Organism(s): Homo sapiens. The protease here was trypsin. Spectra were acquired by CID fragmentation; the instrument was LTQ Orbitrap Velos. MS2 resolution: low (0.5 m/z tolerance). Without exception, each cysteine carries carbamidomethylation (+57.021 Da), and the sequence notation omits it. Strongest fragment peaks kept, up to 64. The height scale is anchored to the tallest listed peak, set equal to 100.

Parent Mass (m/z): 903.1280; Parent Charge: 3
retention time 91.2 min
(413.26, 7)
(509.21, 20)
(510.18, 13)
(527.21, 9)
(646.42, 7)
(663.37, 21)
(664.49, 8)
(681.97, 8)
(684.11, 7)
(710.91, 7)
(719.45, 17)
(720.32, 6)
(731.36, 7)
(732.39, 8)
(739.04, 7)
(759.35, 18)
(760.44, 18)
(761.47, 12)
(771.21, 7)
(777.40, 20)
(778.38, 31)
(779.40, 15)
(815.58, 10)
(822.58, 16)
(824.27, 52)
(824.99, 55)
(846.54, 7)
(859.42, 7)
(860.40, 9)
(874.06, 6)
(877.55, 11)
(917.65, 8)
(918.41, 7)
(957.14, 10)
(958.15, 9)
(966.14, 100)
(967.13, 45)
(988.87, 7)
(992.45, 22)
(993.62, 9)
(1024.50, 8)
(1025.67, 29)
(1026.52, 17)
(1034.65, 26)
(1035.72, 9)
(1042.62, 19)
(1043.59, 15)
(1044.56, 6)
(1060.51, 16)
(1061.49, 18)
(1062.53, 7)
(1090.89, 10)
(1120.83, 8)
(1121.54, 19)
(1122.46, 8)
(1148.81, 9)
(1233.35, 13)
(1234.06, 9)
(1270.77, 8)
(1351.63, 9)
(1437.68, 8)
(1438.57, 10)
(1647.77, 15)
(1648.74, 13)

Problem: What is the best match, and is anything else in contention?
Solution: EIGNLLHPSVPISNDEDVDNK(+8)VER(+10)
Certainty: 0.99

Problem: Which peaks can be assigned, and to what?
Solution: 413.26 (y3); 509.21 (b5-H2O); 527.21 (b5); 646.42 (y5-NH3); 663.37 (y5); 664.49 (y5 isotope); 719.45 (y12++); 759.35 (b7-H2O); 777.40 (b7); 778.38 (y6); 779.40 (y6 isotope); 815.58 (y14-H2O++); 822.58 (y22+++); 824.27 (y14++); 846.54 (a8); 859.42 (y7-H2O); 860.40 (y7-NH3 or y23+++); 874.06 (y15++); 877.55 (y7); 917.65 (y16++); 966.14 (y17++); 992.45 (y8); 993.62 (y8 isotope); 1025.67 (y18-H2O++); 1034.65 (y18++); 1042.62 (b10-H2O); 1043.59 (b10-H2O isotope); 1060.51 (b10); 1090.89 (y19++); 1121.54 (y9); 1122.46 (y9 isotope); 1233.35 (y22++); 1270.77 (b12); 1437.68 (y12); 1647.77 (y14); 1648.74 (y14 isotope)